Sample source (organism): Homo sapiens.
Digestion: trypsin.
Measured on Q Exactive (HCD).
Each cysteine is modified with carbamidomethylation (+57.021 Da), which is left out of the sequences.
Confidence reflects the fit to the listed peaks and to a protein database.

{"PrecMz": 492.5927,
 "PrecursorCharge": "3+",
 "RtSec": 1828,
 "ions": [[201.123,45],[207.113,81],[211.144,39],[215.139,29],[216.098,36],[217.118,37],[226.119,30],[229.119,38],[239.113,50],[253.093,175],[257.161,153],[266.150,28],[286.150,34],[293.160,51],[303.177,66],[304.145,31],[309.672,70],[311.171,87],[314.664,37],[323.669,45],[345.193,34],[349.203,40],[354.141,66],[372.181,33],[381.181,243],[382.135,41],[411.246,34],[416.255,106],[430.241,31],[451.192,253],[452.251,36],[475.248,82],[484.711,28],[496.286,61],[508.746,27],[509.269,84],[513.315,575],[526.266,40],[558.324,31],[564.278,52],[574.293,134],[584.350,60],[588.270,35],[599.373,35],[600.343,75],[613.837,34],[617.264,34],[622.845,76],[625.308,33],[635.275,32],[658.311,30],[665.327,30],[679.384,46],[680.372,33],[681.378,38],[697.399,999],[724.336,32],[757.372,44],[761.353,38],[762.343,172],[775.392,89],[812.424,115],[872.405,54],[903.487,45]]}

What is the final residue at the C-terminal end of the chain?
R, that is, arginine.

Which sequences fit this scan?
{"QSLPTHDPSPLQR": "high, 99%"}

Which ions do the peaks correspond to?
m/z 201.123: SL internal
m/z 211.144: LP internal
m/z 216.098: b2
m/z 239.113: TH internal
m/z 253.093: HD internal
m/z 257.161: y4++
m/z 286.150: y2-NH3
m/z 303.177: y2
m/z 311.171: b3-H2O
m/z 323.669: b6-H2O++
m/z 349.203: y6++
m/z 354.141: THD internal
m/z 381.181: b7-H2O++
m/z 451.192: PTHD internal
m/z 475.248: y8++
m/z 496.286: y4-NH3
m/z 509.269: b5-H2O
m/z 513.315: y4
m/z 574.293: y10++
m/z 600.343: y5
m/z 635.275: PTHDPS internal
m/z 679.384: y6-H2O
m/z 680.372: y6-NH3
m/z 697.399: y6
m/z 761.353: b7-H2O
m/z 762.343: b7-NH3
m/z 812.424: y7

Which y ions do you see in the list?
y2, y4, y5, y6, y7, y8 and y10.

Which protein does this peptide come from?
Receptor tyrosine-protein kinase erbB-2 (ERBB2, P04626), residues 1099 to 1111.

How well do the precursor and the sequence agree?
m/z calculated: 492.5916. Resulting error: +2.3 ppm.